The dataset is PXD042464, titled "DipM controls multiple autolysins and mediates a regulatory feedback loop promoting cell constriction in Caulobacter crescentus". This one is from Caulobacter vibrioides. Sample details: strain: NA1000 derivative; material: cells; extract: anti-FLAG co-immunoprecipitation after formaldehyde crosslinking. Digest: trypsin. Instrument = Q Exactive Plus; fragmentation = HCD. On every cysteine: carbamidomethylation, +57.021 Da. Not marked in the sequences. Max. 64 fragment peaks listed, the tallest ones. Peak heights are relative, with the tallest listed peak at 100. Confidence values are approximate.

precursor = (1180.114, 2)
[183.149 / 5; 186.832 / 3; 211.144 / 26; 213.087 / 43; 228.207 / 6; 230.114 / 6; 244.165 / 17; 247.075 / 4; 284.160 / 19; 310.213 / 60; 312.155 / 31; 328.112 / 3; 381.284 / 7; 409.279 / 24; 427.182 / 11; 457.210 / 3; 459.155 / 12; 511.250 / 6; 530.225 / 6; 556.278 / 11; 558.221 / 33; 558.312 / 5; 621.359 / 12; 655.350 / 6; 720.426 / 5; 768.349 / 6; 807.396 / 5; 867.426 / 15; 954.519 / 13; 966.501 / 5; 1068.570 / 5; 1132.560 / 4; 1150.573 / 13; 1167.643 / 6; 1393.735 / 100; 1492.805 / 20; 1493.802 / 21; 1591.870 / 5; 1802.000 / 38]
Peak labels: y2 +PK = 244.165, y9 = 954.519, y10 +N = 1068.570, y11 +V = 1167.643, y13 +PE = 1393.735, y14 +V = 1492.805, y15 +V = 1591.870, y17 +PL = 1802.000, b2 +MD = 247.075, b4 +PD = 459.155, b5 +V = 558.221, b7 +PL = 768.349, b8 +V = 867.426, b9 +V = 966.501, a5 = 530.225, int PL-CO = 183.149, int PL = 211.144, int DP = 213.087, int VPL = 310.213, int PDV = 312.155, int DPD = 328.112, int VPLV = 409.279, int DPDV = 427.182, int PEAVN = 511.250, int PDVPLV = 621.359, y14 iso1 = 1493.802
Top hit: MDPDVPLVVPEVNPEAVNSIPK
Est. probability: 0.90
Mods: none | Elemental formula: C105H171N25O34S | Share of listed intensity explained: 85% | Cleavages seen: 10 of 21 | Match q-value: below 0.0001 | Protein match: Aspartate-semialdehyde dehydrogenase (asd, A0A0H3C356) | Species: Caulobacter vibrioides | Measured neutral mass: 2358.213 Da